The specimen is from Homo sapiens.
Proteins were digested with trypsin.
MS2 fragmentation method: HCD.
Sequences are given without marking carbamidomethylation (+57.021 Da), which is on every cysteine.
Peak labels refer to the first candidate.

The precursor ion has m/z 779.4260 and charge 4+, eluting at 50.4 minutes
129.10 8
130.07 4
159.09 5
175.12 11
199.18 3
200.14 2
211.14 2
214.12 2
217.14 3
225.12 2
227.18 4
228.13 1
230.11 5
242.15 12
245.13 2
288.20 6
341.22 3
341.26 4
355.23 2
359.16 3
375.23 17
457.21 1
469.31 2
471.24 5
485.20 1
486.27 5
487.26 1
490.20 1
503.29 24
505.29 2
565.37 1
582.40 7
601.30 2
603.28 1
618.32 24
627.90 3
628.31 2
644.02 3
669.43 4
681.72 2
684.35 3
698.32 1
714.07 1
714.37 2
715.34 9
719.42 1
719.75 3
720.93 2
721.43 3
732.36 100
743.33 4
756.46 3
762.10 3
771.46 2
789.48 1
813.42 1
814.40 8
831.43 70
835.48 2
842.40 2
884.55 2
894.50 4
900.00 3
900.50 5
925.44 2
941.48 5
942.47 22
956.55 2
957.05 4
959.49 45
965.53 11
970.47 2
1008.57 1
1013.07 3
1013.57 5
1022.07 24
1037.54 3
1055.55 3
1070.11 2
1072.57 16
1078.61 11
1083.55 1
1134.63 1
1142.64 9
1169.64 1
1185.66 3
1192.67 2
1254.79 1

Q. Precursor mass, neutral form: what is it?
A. Neutral mass = 4 × (m/z − 1.00728) = 3113.675 Da.

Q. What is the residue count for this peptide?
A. Residues: 26.

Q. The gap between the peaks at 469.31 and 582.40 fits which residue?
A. Gap 113.09: leucine or isoleucine (L/I), residue mass 113.08.

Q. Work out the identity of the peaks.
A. 175.12: y1; 288.20: y2; 375.23: y3; 503.29: y4; 618.32: y5; 732.36: y6; 831.43: y7; 959.49: y8; 1072.57: y9; 1185.66: y10; 341.26: b3; 469.31: b4; 582.40: b5; 669.43: b6; 756.46: b7; 884.55: b8; 1254.79: b11; 627.90: b11(2+); 720.93: b12(2+); 771.46: b13(2+); 835.48: b14(2+); 900.00: b15(2+); 965.53: b16(2+); 644.02: b16(3+); 1022.07: b17(2+); 681.72: b17(3+); 1078.61: b18(2+); 719.42: b18(3+); 1142.64: b19(2+); 762.10: b19(3+); 486.27: y4-17; 601.30: y5-17; 715.34: y6-17; 813.42: y7-18; 814.40: y7-17; 941.48: y8-18; 942.47: y8-17; 471.24: y8-18(2+); 1055.55: y9-17; 565.37: b5-17; 1013.07: b17-18(2+); 199.18: LL-28 internal; 200.14: VQ-28 internal; 214.12: VN internal; 217.14: ML-28 internal; 227.18: LL internal; 228.13: VQ internal; 230.11: TQ internal; 242.15: QL internal; 245.13: ML internal; 341.22: LVQ internal; 355.23: LLQ internal; 359.16: TQE internal; 457.21: QVND internal; 490.20: TQEM internal; 159.09: immonium W; 721.43: b12(2+) 13C; 900.50: b15(2+) 13C; 1013.57: b17-18(2+) 13C

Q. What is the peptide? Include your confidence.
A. KLVQLSSKEKIWTQEMLLQVNDQSLR
Confidence: 90%

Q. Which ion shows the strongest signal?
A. Peak at m/z 732.36, assigned y6: the last 6 residues (NDQSLR), charge 1+.